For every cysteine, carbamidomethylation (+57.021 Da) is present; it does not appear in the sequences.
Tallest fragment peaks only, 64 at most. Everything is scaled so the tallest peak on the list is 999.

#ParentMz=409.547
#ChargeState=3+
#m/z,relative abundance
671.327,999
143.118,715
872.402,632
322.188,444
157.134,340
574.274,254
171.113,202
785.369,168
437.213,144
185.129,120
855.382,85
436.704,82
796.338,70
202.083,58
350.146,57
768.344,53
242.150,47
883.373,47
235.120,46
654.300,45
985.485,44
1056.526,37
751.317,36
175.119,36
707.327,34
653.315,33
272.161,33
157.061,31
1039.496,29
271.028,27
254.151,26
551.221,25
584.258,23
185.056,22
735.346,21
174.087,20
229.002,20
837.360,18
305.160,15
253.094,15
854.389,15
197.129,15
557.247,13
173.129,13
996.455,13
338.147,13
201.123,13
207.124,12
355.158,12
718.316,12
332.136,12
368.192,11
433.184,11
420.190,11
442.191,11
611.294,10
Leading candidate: GLAISNPHDFR (0.99)
Mods: none
Cleavages seen: 9 of 10
Observed mass: 1225.619 Da
Residues the ladder does not order: G1-L2
Assigned peaks: y5+ at 671.327, a2+ at 143.118, y7+ at 872.402, y2+ at 322.188, internal LA-CO at 157.134, y4+ at 574.274, b2+ at 171.113, y6+ at 785.369, y3+ at 437.213, internal LA at 185.129, y7-NH3+ at 855.382, y7++ at 436.704, internal SN at 202.083, internal PHD at 350.146, y6-NH3+ at 768.344, b3+ at 242.150, internal PH at 235.120, y5-NH3+ at 654.300, y8+ at 985.485, y9+ at 1056.526, y1+ at 175.119, y5-H2O+ at 653.315, internal AIS at 272.161, y9-NH3+ at 1039.496, internal AIS-H2O at 254.151, internal SN-CO at 174.087, y2-NH3+ at 305.160, internal HD at 253.094, y7-H2O+ at 854.389, y4-NH3+ at 557.247, internal IS-CO at 173.129, internal IS at 201.123, internal PH-CO at 207.124, y3-NH3+ at 420.190

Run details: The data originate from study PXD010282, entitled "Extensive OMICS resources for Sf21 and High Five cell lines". Organisms in this study: Spodoptera frugiperda and Trichoplusia ni. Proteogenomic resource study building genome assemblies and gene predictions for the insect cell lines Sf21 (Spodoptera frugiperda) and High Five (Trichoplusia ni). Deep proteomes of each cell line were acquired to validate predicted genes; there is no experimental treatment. Recorded for this sample: strain: High Five; material: cells; extract: tryptic peptides, high pH reversed-phase prefractionated; method: MaxQuant Andromeda peak list, HCD FTMS. Cleaved with trypsin. Where isotope peaks gave a fragment's charge, it was converted to its singly charged m/z.